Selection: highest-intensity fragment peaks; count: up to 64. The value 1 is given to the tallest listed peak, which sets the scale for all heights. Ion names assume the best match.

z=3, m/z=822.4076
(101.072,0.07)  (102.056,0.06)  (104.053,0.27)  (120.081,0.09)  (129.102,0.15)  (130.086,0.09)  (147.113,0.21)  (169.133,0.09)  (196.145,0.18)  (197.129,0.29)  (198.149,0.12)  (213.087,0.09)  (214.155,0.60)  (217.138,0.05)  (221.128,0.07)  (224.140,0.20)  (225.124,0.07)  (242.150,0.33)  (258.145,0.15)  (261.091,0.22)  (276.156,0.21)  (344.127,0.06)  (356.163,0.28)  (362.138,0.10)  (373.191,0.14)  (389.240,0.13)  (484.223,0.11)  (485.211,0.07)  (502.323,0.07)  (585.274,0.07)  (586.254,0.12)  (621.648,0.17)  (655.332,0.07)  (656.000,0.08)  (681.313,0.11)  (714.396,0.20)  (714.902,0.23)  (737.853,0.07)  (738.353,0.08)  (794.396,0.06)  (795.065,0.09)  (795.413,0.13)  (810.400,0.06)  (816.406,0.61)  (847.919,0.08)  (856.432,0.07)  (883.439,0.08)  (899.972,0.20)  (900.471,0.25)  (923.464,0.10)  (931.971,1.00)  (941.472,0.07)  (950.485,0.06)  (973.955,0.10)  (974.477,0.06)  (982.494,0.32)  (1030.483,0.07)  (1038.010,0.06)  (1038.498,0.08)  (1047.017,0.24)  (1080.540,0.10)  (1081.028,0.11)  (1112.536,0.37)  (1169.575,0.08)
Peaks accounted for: 147.113 [y1]; 276.156 [y2]; 389.240 [y3]; 502.323 [y4]; 847.919 [y14^2]; 883.439 [y15^2]; 931.971 [y16^2]; 982.494 [y17^2]; 1047.017 [y18^2]; 1112.536 [y19^2]; 242.150 [b2]; 373.191 [b3]; 129.102 [y1-H2O]; 130.086 [y1-NH3]; 258.145 [y2-H2O]; 899.972 [y16-CH4SO^2]; 923.464 [y16-NH3^2]; 1038.010 [y18-H2O^2]; 1038.498 [y18-NH3^2]; 1080.540 [y19-CH4SO^2]; 224.140 [b2-H2O]; 225.124 [b2-NH3]; 356.163 [b3-NH3]; 484.223 [b4-H2O]; 485.211 [b4-NH3]; 585.274 [b5-H2O]; 586.254 [b5-NH3]; 1030.483 [b18-NH3^2]; 101.072 [a1]; 214.155 [a2]; 816.406 [precursor-H2O^3]; 261.091 [int. ME]; 344.127 [int. MET-H2O]; 362.138 [int. MET]; 102.056 [E immonium]; 104.053 [M immonium]; 120.081 [F immonium]; 900.471 [y16-CH4SO^2 isotope]
Proposed peptide: QLMETPANEM[Oxidation]TPTRFAEIIEK
Confidence in the match: almost certain, 99%
Runners-up: none found
Formula: C106H173N27O36S2
Backbone bonds with an ion: 10 of 20

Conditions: The sample was prepared from Homo sapiens. Sample details: method: Q Exactive, LC-MS/MS. Peptides were produced with trypsin as the protease. Method used for fragmentation: HCD.